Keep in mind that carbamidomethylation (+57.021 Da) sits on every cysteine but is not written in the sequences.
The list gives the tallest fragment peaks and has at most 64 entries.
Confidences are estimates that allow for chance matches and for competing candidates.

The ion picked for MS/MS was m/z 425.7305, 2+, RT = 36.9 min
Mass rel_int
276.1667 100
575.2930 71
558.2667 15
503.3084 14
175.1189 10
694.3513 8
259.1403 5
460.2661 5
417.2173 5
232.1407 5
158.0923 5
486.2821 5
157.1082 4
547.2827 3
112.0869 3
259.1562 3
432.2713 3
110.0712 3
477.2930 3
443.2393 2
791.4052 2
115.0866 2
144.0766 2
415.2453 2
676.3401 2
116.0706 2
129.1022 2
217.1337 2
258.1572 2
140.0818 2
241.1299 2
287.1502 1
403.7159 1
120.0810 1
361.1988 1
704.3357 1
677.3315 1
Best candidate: RFGVDTR [very high, 99%]
Mods: none
Calculated mass: 849.4457 Da
Matched intensity: 82%
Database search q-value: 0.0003
Peak labels: 112.0869 [immonium R-NH3], 120.0810 [immonium F], 157.1082 [y1-H2O], 158.0923 [y1-NH3], 175.1189 [y1], 258.1572 [y2-H2O], 259.1403 [y2-NH3], 276.1667 [y2], 287.1502 [b2-NH3], 361.1988 [b3], 417.2173 [prec-NH3^2], 432.2713 [a4], 443.2393 [b4-NH3], 460.2661 [b4], 547.2827 [y5], 558.2667 [b5-NH3], 575.2930 [b5], 676.3401 [b6], 677.3315 [y6-NH3], 694.3513 [y6]

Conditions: Digest: trypsin. Fragment spectra were generated by HCD and measured on Orbitrap Exploris 480.